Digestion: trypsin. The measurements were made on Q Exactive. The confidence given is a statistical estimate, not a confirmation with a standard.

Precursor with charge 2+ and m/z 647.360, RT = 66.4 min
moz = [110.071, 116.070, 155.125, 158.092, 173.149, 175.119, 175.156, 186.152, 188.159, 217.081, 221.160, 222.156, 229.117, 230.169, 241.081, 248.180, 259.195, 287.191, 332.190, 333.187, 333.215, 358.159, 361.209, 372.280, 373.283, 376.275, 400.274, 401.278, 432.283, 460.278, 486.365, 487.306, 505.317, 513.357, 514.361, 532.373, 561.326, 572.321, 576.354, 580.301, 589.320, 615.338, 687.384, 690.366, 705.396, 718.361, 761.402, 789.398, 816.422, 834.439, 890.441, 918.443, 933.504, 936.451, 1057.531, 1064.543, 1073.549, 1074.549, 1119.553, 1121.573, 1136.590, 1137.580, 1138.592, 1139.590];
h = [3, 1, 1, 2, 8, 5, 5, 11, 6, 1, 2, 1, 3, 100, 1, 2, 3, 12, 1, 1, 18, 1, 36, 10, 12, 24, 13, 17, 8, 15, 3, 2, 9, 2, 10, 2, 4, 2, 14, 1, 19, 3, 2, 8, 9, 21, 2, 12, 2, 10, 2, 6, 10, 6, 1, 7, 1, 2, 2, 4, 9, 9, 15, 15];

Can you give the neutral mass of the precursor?
M = (m/z − 1.00728) × 2 = 1292.705 Da.

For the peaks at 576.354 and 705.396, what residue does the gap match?
That is a gap of 129.042, so it matches glutamate (E) (residue mass 129.043).

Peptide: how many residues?
7 residues long.

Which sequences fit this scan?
{"[TMT6plex]-MVQ[Deamidated]EAEK[TMT6plex]": 0.99}

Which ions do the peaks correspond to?
whole tag 230.169 | b1 361.209 | y1 376.275 | b4 718.361 | b3 589.320 | a1 333.215 | b2 460.278 | y3 576.354 | b5 789.398 | y6 933.504 | y5 834.439 | y2 505.317 | y4 705.396 | a4 690.366 | a2 432.283 | b6 918.443 | a3 561.326 | internal-VQ[Deamidated] 229.117 | y5-H2O 816.422 | y4-H2O 687.384 | a5 761.402 | a6 890.441 | y2-H2O 487.306 | internal-VQ[Deamidated]E 358.159

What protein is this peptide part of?
Heat shock cognate 71 kDa protein (HSPA8, P11142), residues 518 to 524 (shared; other genes: 1).